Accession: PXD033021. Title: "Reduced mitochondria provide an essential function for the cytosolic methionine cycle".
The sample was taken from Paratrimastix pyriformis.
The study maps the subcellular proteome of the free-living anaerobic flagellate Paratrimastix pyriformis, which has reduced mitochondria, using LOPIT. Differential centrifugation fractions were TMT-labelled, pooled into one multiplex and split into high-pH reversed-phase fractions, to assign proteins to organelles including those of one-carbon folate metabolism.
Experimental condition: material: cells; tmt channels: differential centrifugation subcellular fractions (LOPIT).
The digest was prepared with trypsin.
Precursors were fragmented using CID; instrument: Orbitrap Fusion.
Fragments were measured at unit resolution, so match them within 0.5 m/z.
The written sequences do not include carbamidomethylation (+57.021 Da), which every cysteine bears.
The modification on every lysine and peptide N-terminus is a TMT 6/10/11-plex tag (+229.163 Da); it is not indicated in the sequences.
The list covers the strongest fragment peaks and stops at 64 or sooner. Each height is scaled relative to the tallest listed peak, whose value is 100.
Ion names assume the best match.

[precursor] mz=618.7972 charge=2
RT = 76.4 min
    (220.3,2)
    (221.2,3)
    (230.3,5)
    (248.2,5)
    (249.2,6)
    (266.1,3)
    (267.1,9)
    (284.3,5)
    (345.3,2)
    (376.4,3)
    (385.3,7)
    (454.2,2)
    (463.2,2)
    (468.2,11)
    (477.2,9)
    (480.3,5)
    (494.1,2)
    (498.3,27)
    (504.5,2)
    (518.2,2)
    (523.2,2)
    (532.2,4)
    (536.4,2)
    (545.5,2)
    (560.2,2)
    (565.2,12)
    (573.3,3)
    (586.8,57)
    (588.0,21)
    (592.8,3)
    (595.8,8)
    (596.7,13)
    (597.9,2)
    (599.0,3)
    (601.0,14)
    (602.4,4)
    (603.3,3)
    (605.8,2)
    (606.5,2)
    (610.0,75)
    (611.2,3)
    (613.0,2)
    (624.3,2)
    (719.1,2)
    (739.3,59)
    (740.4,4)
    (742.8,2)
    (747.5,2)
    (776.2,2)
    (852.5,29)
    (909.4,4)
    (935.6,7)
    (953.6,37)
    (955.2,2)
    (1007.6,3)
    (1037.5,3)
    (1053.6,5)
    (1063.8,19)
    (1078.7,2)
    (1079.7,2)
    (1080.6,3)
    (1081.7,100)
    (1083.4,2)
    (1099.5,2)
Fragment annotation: {"266.1": "y2-H2O", "267.1": "y2-NH3", "284.3": "y2", "385.3": "y3", "477.2": "b2", "480.3": "y4-H2O", "498.3": "y4", "610.0": "p-H2O²⁺", "624.3": "b3", "739.3": "b4", "740.4": "b4+i", "852.5": "b5", "935.6": "b6-H2O", "953.6": "b6", "1053.6": "a7", "1063.8": "b7-H2O", "1081.7": "b7"}
Proposed peptide: SCFDLTQH - 0.99
Mods: only the fixed ones
Formula: C50[13C]4H82N13[15N]O17S
Precursor error: -0.7 ppm
Share of listed intensity explained: 63%
Backbone bonds with an ion: 6 of 7
Neutral mass: 1235.580 Da
Residues the ladder does not order: S1-C2